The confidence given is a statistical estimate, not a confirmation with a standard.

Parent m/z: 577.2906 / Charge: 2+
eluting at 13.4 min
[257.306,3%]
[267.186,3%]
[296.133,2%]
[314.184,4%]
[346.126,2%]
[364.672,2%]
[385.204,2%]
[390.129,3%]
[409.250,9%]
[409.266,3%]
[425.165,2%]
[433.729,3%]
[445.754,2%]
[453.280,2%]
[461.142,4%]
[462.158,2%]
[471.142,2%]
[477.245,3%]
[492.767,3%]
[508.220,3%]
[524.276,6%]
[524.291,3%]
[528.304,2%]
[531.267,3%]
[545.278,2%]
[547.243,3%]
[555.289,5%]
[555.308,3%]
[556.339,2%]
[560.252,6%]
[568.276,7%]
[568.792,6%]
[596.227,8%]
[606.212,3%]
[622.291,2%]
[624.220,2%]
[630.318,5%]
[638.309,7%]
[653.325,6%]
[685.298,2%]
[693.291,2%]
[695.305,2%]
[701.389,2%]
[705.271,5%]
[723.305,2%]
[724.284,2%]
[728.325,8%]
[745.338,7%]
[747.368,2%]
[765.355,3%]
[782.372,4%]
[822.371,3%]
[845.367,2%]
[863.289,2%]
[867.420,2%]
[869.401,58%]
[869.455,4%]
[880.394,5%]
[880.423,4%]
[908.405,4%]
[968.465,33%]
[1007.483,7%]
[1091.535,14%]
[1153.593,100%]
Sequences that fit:
  K[+57.0215]VSEEDYVK (55%)
  [+57.0215]-KVSEEDYVK (35%)
Positional isomers that this scan does not fully resolve.
Fragment ions for the first candidate: b2-H2O (267.186), int(SEE) (346.126), y3 (409.250), y4 (524.276), precursor-NH3²⁺ (568.792), b5 (630.318), y5 (653.325), b6-NH3 (728.325), b6 (745.338), y6-NH3 (765.355), y6 (782.372), y7 (869.401), b7 (908.405), y8 (968.465), b8 (1007.483), precursor (1153.593)

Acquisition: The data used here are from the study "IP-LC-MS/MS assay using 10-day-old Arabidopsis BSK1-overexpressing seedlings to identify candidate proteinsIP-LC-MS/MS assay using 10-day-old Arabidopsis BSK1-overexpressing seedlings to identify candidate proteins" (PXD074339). This one is from Arabidopsis thaliana. The sample: material: seedlings; time: 10 days; extract: anti-GFP immunoprecipitation. The digest was prepared with trypsin. The mass spectrometer used was timsTOF Pro, with CID as the fragmentation method.